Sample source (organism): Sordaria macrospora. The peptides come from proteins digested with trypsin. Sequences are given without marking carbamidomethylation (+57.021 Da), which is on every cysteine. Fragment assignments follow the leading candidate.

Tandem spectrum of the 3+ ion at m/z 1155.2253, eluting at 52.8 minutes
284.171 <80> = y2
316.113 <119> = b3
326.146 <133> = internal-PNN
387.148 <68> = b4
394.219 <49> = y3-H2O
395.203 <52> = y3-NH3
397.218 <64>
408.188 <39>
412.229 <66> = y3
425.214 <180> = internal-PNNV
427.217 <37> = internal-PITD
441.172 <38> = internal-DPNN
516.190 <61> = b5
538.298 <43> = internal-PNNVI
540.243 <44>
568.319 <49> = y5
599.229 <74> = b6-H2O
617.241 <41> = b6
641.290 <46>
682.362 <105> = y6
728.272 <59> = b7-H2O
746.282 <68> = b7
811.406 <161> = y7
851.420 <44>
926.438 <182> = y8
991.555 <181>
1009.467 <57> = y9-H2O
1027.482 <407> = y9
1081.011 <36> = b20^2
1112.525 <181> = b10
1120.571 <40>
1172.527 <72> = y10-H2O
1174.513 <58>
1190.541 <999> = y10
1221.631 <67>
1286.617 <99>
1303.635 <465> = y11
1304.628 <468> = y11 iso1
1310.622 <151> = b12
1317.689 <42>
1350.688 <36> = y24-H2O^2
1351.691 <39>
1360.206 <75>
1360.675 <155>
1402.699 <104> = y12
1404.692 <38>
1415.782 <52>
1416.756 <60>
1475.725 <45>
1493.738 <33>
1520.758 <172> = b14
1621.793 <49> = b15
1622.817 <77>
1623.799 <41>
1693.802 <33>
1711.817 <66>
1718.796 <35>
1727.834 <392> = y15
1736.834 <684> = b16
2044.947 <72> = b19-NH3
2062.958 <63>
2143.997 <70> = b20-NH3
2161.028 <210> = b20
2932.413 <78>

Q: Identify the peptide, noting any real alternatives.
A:
1. ADEAETEPLRPTPITDPNNVIYTDENGVQHK	0.99

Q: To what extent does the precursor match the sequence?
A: Taking 1155.2253 as the calculated m/z, the error equals 0.0 ppm.

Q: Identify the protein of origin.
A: Uncharacterized protein (SMACR_10001, A0A8S8ZEX0), residues 20 to 50; the same sequence is also encoded elsewhere (other genes: 1).

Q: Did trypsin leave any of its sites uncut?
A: No.